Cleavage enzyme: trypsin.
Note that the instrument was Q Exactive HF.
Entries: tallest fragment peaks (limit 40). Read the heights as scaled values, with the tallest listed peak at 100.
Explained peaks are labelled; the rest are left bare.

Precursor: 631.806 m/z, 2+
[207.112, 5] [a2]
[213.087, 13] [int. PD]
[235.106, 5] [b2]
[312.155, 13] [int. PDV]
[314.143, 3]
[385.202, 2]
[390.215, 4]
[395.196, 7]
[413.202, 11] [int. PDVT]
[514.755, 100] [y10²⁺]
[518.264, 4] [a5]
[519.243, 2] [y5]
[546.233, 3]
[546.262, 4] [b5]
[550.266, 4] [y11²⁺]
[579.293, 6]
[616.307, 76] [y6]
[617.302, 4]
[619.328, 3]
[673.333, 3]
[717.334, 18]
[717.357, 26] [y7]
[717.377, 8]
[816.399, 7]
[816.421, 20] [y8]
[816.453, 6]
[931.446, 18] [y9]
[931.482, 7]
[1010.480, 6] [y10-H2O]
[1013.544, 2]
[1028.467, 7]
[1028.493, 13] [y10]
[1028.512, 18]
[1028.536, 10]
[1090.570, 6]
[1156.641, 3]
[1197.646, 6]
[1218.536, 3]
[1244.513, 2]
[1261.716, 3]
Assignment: YAPDVTPDAASR (prob. 99%)
Explained intensity: 70%
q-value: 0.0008
Measured neutral mass: 1261.597 Da
Residues whose order the peaks leave open: D8-R12